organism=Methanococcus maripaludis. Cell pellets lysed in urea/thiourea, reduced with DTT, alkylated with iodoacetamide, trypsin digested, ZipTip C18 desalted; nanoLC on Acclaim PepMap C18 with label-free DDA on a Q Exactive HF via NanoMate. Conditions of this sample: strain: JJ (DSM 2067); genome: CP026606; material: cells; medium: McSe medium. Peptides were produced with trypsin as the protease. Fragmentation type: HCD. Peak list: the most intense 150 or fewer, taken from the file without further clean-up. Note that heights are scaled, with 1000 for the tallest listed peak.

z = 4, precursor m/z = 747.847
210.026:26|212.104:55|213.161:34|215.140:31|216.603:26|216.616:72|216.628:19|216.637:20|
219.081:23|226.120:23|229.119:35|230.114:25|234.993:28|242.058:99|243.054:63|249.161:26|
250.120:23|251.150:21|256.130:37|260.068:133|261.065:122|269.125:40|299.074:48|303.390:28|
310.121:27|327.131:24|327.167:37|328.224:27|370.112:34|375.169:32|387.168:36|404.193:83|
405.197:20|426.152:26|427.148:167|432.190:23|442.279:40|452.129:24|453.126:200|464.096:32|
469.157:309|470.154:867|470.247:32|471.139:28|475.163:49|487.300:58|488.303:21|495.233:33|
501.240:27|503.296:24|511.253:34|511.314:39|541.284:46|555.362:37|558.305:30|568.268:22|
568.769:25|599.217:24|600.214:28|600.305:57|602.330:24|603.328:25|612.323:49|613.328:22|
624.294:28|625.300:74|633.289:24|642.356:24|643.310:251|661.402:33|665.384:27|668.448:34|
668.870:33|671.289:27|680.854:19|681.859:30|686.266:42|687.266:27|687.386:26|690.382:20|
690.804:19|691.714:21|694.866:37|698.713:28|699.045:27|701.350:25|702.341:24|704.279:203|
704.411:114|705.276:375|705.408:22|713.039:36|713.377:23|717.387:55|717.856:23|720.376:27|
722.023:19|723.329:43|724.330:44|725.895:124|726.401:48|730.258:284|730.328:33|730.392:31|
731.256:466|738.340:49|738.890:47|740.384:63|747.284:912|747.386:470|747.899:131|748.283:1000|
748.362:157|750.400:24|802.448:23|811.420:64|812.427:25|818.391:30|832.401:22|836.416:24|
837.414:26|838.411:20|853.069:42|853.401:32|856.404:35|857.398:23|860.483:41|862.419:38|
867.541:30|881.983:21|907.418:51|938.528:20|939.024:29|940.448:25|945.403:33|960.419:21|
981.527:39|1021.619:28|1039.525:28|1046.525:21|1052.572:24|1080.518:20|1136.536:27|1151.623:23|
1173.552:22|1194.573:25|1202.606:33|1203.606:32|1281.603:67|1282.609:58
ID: no reliable match